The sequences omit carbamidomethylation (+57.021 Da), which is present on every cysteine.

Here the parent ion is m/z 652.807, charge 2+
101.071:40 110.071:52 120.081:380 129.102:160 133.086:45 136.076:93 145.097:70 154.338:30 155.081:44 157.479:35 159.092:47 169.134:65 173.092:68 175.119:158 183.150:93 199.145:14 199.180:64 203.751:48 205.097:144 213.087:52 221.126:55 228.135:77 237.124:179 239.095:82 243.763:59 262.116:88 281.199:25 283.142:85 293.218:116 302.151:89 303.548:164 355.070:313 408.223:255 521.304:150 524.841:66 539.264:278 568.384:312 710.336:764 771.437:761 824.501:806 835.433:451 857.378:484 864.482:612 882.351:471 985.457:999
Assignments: [(408.223, "y3 +FNK"), (539.264, "y4 +M"), (710.336, "y6 +GN"), (985.457, "y9 +GAF"), (173.092, "b2 +AT"), (129.102, "y1-18"), (155.081, "b2-18"), (302.151, "b3-18"), (145.097, "a2"), (120.081, "imm. F")]
Interpretation: ATFGAFGNMFNK
Confidence: 90%
Alternative assignments: -
Mods: none | Calculated mass: 1303.6019 Da | Intensity explained: 33% | Precursor neutral mass: 1303.599 Da

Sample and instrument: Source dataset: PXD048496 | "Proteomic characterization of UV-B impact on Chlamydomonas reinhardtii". The sample derives from Chlamydomonas reinhardtii. Digestion protease: trypsin. Measured on Q Exactive HF.